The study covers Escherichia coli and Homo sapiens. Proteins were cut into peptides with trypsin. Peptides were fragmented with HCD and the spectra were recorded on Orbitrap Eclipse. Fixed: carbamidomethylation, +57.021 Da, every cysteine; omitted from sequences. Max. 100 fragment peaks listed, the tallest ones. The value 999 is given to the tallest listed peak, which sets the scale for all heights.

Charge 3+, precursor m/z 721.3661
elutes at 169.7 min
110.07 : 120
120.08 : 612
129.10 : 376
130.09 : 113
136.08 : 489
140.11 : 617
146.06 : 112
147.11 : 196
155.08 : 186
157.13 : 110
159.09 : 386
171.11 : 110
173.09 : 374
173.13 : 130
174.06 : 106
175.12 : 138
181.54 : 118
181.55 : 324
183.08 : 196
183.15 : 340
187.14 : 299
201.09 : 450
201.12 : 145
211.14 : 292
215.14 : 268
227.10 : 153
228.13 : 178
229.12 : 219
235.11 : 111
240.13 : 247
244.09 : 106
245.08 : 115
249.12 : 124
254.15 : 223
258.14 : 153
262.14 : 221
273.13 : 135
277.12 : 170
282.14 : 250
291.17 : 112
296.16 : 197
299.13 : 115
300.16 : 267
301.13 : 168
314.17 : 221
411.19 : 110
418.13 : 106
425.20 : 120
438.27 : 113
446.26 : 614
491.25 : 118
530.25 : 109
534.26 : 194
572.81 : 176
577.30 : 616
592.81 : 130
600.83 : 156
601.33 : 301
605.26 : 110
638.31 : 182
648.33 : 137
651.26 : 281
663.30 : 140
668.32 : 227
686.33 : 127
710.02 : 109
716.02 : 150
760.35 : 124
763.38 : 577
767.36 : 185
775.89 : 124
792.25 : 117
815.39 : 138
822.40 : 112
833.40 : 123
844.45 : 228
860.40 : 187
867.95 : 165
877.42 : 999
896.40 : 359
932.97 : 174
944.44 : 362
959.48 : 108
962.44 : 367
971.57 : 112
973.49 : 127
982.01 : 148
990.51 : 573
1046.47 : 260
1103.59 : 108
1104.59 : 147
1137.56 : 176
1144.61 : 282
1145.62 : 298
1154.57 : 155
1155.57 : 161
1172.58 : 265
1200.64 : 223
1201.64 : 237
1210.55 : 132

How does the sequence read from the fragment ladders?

The precursor at m/z 721.3661 with charge 3+ has a neutral mass of 2161.076 Da.

y ladder (C-terminus first), start = water + proton (19.018):
y1 147.11: +128.09 = K
y2 262.14: +115.03 = D
y ion 446.26: +184.12 = possibly A + L/I
y ion 577.30: +131.04 = M
y ion 763.38: +186.08 = W
y ion 877.42: +114.04 = N
y ion 990.51: +113.09 = L/I
y ion 1103.59: +113.08 = L/I
y ion 1200.64: +97.05 = P
MH+ - last y ion: 961.44 = an open gap

From a start of one proton (1.007), the b ions read from the N-terminal end:
b2 201.09: +200.08 = possibly A + E
b3 300.16: +99.07 = V
b ion 686.33: +386.17 = an open gap
b ion 833.40: +147.07 = F
b ion 962.44: +129.04 = E
b ion 1172.58: +210.14 = possibly L/I + P

The steps fix [200.08]V[386.17]FEPLLNWM[184.12]DK, where a mass stands for residues that they leave open. Each L may be isoleucine.

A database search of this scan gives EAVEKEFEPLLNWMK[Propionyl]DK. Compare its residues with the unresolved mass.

EA weighs 200.080, for the gap of 200.08.
EKE weighs 386.180, for the gap of 386.17.
K[Propionyl] weighs 184.121, for the gap of 184.12.
Total: 2161.077 Da calculated, 2161.076 Da from the precursor.

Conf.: 0.90
Fragment assignments:
- 120.08: imm F
- 129.10: y(1)-H2O
- 130.09: y(1)-NH3
- 147.11: y(1)
- 159.09: imm W
- 171.11: internal AV
- 173.09: a(2)
- 183.08: b(2)-H2O
- 183.15: internal PL-CO
- 201.09: b(2)
- 201.12: internal VE-CO
- 211.14: internal PL
- 227.10: internal EP
- 228.13: internal LN
- 229.12: internal VE
- 240.13: internal EK-H2O
- 249.12: internal EF-CO
- 258.14: internal EK
- 262.14: y(2)
- 273.13: internal NW-CO
- 277.12: internal EF
- 282.14: b(3)-H2O
- 300.16: b(3)
- 301.13: internal NW
- 411.19: b(4)-H2O
- 438.27: internal PLLN
- 446.26: y(3)
- 530.25: b(9)++
- 534.26: internal EKEF
- 577.30: y(4)
- 600.83: y(9)++
- 668.32: b(6)-H2O
- 686.33: b(6)
- 763.38: y(5)
- 815.39: b(7)-H2O
- 833.40: b(7)
- 860.40: y(6)-NH3
- 877.42: y(6)
- 944.44: b(8)-H2O
- 962.44: b(8)
- 973.49: y(7)-NH3
- 990.51: y(7)
- 1103.59: y(8)
- 1104.59: y(8) isotope
- 1154.57: b(10)-H2O
- 1155.57: b(10)-H2O isotope
- 1172.58: b(10)
- 1200.64: y(9)
- 1201.64: y(9) isotope